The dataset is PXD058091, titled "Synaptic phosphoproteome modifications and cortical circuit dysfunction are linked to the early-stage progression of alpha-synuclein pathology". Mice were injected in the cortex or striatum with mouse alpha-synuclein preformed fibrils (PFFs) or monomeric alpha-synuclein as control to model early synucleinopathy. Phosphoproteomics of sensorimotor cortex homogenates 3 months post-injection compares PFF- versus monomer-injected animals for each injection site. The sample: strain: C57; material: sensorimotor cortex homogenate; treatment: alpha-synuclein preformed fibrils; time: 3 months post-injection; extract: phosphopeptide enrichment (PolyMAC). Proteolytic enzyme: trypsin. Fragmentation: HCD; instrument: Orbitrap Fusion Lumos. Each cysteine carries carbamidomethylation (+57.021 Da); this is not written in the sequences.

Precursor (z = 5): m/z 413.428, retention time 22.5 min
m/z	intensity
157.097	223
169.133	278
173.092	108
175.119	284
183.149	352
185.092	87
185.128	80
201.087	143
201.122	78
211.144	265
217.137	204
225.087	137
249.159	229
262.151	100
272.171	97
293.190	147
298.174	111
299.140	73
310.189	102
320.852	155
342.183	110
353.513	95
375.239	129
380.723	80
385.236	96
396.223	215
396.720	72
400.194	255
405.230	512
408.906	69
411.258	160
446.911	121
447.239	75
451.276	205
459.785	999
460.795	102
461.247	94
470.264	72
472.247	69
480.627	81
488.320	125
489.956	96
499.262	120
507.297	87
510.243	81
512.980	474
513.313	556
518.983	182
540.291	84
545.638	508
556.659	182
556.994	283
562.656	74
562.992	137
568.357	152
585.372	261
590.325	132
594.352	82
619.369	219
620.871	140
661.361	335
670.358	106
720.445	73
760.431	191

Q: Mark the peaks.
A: a2 at 157.10 | y1 at 175.12 | b2 at 185.09 | y2 at 272.17 | b3 at 298.17 | int. PLM at 342.18 | y7++ at 411.26 | y11+++ at 446.91 | y8-NH3++ at 451.28 | y8++ at 459.79 | b13+++ at 499.26 | y14+++ at 545.64 | y5 at 568.36 | y11-H3PO4++ at 620.87 | y13-H3PO4++ at 720.45

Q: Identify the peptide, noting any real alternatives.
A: SPLMPAKPRS(+79.97)PPRPAKPR
Assignment confidence: 0.99

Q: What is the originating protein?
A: Myelin-associated oligodendrocyte basic protein (Mobp, Q9D2P8), residues 98 to 115.

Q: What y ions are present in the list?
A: y1, y2, y5, y7, y8, y11 and y14.

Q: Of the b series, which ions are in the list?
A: b2, b3 and b13.